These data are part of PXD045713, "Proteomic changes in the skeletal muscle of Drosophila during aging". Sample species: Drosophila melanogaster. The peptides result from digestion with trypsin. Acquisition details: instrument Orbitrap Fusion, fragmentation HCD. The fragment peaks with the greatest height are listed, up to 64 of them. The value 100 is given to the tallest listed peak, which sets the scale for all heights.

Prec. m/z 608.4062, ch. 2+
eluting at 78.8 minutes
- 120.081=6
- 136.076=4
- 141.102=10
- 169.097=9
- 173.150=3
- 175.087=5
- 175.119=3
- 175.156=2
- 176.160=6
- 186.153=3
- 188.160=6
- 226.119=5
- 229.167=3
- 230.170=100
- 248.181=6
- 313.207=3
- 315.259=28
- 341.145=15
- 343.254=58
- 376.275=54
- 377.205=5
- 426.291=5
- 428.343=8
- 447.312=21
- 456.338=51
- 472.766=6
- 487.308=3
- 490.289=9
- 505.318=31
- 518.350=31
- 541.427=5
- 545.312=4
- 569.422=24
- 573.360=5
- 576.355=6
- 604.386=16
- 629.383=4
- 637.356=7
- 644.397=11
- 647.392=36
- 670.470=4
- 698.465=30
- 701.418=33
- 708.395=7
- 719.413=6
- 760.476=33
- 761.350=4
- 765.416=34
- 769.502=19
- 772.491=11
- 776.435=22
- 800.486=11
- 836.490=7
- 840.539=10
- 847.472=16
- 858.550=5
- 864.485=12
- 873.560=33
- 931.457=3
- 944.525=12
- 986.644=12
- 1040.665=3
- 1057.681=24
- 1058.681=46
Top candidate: (tmt)-LLIEAAK(tmt)
Reliability: 0.50
Close rivals: (tmt)-ILLEAAK(tmt), 0.50
The sequence fits with Ile and with Leu.
What each peak is under the best match:
  230.170 cleaved tag
  343.254 b1
  376.275 y1
  456.338 b2
  647.392 y4
  760.476 y5
  873.560 y6
  518.350 y3
  698.465 b4
  315.259 a1
  569.422 b3
  447.312 y2
  769.502 b5
  840.539 b6
  428.343 a2
  541.427 a3
  629.383 y4-H2O
  670.470 a4